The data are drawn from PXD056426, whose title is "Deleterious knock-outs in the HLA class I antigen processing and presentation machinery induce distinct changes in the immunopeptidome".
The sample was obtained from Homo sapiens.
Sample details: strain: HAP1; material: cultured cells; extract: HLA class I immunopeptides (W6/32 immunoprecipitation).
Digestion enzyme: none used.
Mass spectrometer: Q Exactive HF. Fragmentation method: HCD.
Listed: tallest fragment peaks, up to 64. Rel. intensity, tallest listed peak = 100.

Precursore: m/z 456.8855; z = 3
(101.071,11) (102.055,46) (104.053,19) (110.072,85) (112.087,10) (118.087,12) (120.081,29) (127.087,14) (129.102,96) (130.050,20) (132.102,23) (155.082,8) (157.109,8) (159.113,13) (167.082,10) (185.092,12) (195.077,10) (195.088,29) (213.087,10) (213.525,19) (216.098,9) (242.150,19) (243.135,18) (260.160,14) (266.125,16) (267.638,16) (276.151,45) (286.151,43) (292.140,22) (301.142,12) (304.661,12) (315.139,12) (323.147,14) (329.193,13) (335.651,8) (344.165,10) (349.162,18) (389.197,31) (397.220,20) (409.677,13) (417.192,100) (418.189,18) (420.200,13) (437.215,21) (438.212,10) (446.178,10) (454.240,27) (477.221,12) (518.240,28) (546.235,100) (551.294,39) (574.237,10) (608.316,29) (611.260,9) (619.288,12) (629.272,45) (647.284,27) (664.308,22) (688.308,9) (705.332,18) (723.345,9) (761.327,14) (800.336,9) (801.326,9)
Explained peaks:
mz,ion
132.102,y1
260.160,y2
397.220,y3
454.240,y4
551.294,y5
276.151,y5(2+)
608.316,y6
304.661,y6(2+)
286.151,b2
417.192,b3
546.235,b4
647.284,b5
761.327,b6
409.677,b7(2+)
242.150,y2-18
243.135,y2-17
437.215,y4-17
267.638,y5-17(2+)
705.332,y7-17
629.272,b5-18
315.139,b5-18(2+)
800.336,b7-18
801.326,b7-17
389.197,a3
518.240,a4
619.288,a5
127.087,internal GP-28
155.082,internal GP
195.088,internal GH
216.098,internal TN
266.125,internal HQ
292.140,internal PGH
323.147,internal GHQ
349.162,internal GPGH
420.200,internal PGHQ
101.071,Q immonium
102.055,E immonium
104.053,M immonium
110.072,H immonium
112.087,R-17 immonium
Leading candidate: REMETNGPGHQL (confidence 99%)
Theoretical neutral mass: 1367.6252 Da
Precursor error: +6.9 ppm
Cleavages seen: 10 of 11
Organism: Homo sapiens
Precursor neutral mass: 1367.635 Da
Residues whose order the peaks leave open: R1-E2